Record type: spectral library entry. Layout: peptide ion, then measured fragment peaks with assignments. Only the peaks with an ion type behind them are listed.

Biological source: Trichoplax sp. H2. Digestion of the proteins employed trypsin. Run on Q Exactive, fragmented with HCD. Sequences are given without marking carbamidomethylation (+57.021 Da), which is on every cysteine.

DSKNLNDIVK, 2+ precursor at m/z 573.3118
84.0813  0.283 immonium K-NH3; 86.0971  0.180 immonium L/I; 88.0396  0.038 a1; 129.1023  1.000 y1-H2O; 130.0866  0.143 y1-NH3;
147.1127  0.244 y1; 175.0707  0.016 a2; 200.1390  0.055 int. NL-CO; 203.0664  0.043 b2; 228.1350  0.012 int. NL;
243.1446  0.015 int. KN; 313.1503  0.087 b3-H2O; 330.1766  0.018 int. SKN; 331.1619  0.099 b3; 343.1606  0.019 int. LND;
351.2108  0.018 y6^2; 359.2661  0.015 y3; 427.1917  0.067 b4-H2O; 428.1780  0.081 b4-NH3; 442.2277  0.069 int. NDIV;
445.2038  0.217 b4; 472.2792  0.094 y8^2; 564.8000  0.021 precursor-NH3^2; 683.4087  0.024 y6-H2O; 701.4183  0.710 y6;
787.3451  0.012 b7; 815.4592  0.190 y7
Chance of being right: 98%

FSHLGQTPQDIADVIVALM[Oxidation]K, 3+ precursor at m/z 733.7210
101.0709  0.112 immonium Q; 110.0718  0.417 immonium H; 120.0809  0.959 immonium F; 129.1022  0.423 y1-H2O; 130.0862  0.087 y1-NH3;
147.1128  0.312 y1; 286.1409  0.061 int. ADV; 294.1479  0.396 y2; 341.1446  1.000 int. PQD; 343.2318  0.058 y3-CH4SO;
357.1780  0.065 int. QDI; 372.1664  0.116 b3; 407.2302  0.193 y3; 414.2690  0.227 y4-CH4SO; 415.1820  0.061 int. DIAD;
442.1929  0.113 int. TPQD; 478.2699  0.402 y4; 485.2499  0.182 b4; 513.3398  0.242 y5-CH4SO; 542.2761  0.073 b5;
547.2565  0.206 b10-H2O^2; 547.7515  0.082 b10-NH3^2; 556.2622  0.300 b10^2; 577.3383  0.487 y5; 626.4189  0.118 y6-CH4SO;
670.3278  0.225 b6; 690.4178  0.392 y6; 714.8906  0.057 y13^2; 753.3626  0.304 b7-H2O; 771.3806  0.682 b7;
789.4830  0.060 y7; 904.5115  0.277 y8; 975.5613  0.407 y9; 1111.5099  0.312 b10
Chance of being right: 99%

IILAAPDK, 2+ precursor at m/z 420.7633
70.0657  0.066 immonium P; 84.0810  0.053 immonium K-NH3; 86.0969  1.000 immonium L/I; 88.0397  0.014 immonium D; 129.1023  0.065 y1-H2O;
130.0860  0.027 y1-NH3; 147.1127  0.071 y1; 185.1278  0.013 int. LA; 199.1803  0.396 a2; 227.1749  0.123 b2;
359.1918  0.126 y3; 430.2288  0.056 y4; 501.2679  0.066 y5; 614.3536  0.079 y6
Chance of being right: 99%